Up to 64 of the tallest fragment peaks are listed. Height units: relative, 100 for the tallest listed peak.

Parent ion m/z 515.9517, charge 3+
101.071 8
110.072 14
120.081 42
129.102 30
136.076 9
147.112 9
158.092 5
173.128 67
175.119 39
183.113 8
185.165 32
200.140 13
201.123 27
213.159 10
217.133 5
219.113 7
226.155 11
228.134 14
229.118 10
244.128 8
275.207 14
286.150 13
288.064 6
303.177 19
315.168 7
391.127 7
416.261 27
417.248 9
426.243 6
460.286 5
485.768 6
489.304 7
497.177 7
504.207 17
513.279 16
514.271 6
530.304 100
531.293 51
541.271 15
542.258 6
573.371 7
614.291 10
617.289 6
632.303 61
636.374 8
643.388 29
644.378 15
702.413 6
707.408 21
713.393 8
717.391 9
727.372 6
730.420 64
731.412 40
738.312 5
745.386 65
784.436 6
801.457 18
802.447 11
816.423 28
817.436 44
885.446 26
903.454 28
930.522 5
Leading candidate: KPFGSDLASLNIQR
Probability: 50%
Next best: KPFGSDLASINIQR (confidence 50%)
Measured neutral mass: 1544.833 Da
Peak labels (top candidate): 175.119 [y1 +R] | 303.177 [y2 +Q] | 416.261 [y3 +I] | 530.304 [y4 +N] | 643.388 [y5 +L] | 730.420 [y6 +S] | 801.457 [y7 +A] | 226.155 [b2 +KP] | 632.303 [b6] | 745.386 [b7 +L] | 816.423 [b8 +A] | 903.454 [b9 +S] | 158.092 [y1-NH3] | 286.150 [y2-NH3] | 513.279 [y4-NH3] | 713.393 [y6-NH3] | 784.436 [y7-NH3] | 614.291 [b6-H2O] | 727.372 [b7-H2O] | 885.446 [b9-H2O] | 717.391 [a7] | 173.128 [SL-CO internal] | 183.113 [SL-H2O internal] | 200.140 [LN-CO internal] | 201.123 [SL internal] | 228.134 [LN internal] | 229.118 [DL internal] | 315.168 [SLN internal] | 504.207 [PFGSD internal] | 617.289 [PFGSDL internal] | 101.071 [immonium Q] | 120.081 [immonium F]

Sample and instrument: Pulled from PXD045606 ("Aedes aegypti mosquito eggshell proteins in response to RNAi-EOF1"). Sample from Aedes aegypti aegypti. The sample: material: eggshell from mature ovarian follicles; extract: 6 M guanidine hydrochloride extraction, gel band; time: 4 days after blood meal. The protease used was trypsin. The instrument in this experiment was Q Exactive Plus.